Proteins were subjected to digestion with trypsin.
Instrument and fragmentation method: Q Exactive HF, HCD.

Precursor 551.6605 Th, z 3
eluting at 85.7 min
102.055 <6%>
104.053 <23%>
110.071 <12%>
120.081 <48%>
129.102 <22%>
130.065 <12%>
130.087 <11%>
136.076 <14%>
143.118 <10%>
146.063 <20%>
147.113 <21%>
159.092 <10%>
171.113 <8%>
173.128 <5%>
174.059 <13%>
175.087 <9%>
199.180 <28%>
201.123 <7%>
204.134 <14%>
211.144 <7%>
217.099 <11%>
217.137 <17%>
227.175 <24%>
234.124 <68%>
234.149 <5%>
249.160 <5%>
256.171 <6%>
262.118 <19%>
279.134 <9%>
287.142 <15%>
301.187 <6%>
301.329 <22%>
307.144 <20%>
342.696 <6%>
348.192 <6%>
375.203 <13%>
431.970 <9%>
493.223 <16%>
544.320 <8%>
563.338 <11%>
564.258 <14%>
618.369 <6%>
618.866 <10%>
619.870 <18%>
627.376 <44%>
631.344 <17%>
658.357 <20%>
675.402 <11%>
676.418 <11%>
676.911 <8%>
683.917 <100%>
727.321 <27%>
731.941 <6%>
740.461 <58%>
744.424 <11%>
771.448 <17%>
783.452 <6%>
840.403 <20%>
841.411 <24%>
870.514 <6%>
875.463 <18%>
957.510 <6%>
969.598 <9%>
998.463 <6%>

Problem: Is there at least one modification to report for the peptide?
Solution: Reportable modification: yes; acetylation on the N-terminus.

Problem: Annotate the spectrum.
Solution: 104.053: Imm-M | 129.102: y1-H2O+ | 130.087: y1-NH3+ | 146.063: a1+ | 147.113: y1+ | 174.059: b1+ | 199.180: II-CO internal | 204.134: y2+ | 227.175: II internal | 287.142: b2+ | 301.187: y3+ | 342.696: b5++ | 544.320: y5+ | 618.369: y11-H2O++ | 618.866: y11-NH3++ | 627.376: y11++ | 658.357: y6+ | 675.402: y12-NH3++ | 683.917: y12++ | 731.941: y13-NH3++ | 740.461: y13++ | 771.448: y7+ | 783.452: b6+ | 870.514: y8+

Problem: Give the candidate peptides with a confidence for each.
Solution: (ac)-MIIQRVVLNSRPGK, 99%
Likely also present: NFLYAWCGK (2+), giving 262.118: b2+ | 307.144: y3+ | 375.203: b3+ | 493.223: y4+ | 564.258: y5+ | 727.321: y6+ | 840.403: y7+